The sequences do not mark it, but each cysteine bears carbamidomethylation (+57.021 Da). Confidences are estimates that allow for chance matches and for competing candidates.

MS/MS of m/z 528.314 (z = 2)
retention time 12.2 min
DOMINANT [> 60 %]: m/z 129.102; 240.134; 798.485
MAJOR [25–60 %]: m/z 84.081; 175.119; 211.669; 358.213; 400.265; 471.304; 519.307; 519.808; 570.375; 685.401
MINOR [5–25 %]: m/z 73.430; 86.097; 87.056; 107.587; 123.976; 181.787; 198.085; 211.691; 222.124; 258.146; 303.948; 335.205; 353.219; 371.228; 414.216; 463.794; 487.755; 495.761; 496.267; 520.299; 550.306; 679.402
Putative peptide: EKLDVAPKR
Match probability: 0.99
Modified residues: none
Matched intensity: 58%
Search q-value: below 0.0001
Taxon: Mus musculus
Peak identities:
m/z 240.134: b2-18
m/z 798.485: y7
m/z 685.401: y6
m/z 570.375: y5
m/z 471.304: y4
m/z 175.119: y1
m/z 400.265: y3
m/z 84.081: imm. K-17
m/z 519.808: prec-17^2
m/z 519.307: prec-18^2
m/z 463.794: y8^2
m/z 353.219: b3-18
m/z 258.146: b2
m/z 371.228: b3
m/z 86.097: imm. L/I

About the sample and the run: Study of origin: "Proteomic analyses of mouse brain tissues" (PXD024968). The sample comes from Mus musculus. Tissue proteins run briefly into an SDS-PAGE gel, single band excised, trypsin digested; label-free shotgun LC-MS/MS on a Q Exactive HF; Mascot search against mouse SwissProt. Proteins were subjected to digestion with trypsin. Spectra from Q Exactive HF, fragmentation method HCD.